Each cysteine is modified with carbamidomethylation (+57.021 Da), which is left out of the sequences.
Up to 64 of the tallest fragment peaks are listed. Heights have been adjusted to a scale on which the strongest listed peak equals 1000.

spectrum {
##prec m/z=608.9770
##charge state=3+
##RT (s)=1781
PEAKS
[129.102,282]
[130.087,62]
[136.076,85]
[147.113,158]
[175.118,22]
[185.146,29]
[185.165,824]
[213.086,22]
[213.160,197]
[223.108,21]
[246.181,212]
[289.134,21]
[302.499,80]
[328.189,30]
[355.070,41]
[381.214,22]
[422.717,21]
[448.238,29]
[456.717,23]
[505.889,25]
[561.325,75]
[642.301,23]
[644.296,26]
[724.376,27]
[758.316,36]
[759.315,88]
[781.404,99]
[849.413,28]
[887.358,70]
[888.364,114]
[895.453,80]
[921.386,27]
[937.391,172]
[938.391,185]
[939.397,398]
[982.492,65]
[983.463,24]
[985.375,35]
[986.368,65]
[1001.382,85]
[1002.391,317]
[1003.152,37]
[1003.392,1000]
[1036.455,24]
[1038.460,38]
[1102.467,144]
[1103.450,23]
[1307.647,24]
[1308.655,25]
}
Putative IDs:
1. KCTKPDLSNGYISDVK: near certain, 99%
Modifications: only the fixed ones; Calculated monoisotopic mass: 1823.9087 Da; Matched intensity: 22%; Cleavages seen: 10 of 15; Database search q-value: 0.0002; Protein: Coagulation factor XIII B chain (F13B, P05160); Taxon: Homo sapiens; Observed mass: 1823.909 Da
Peak labels:
mz,ion
129.102,y1-H2O
130.087,y1-NH3
136.076,Imm-Y
147.113,y1
246.181,y2
289.134,b2
448.238,y4
561.325,y5
724.376,y6
781.404,y7
895.453,y8
982.492,y9
1307.647,y12
1308.655,y12 iso1

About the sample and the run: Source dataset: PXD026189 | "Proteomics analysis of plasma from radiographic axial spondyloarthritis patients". Material from Homo sapiens was analysed. Conditions of this sample: material: depleted plasma; time: baseline; treatment: none (pre-treatment); clinical group: axial spondyloarthritis, responder. The protease here was trypsin. The mass spectrometer used for acquisition was Q Exactive HF.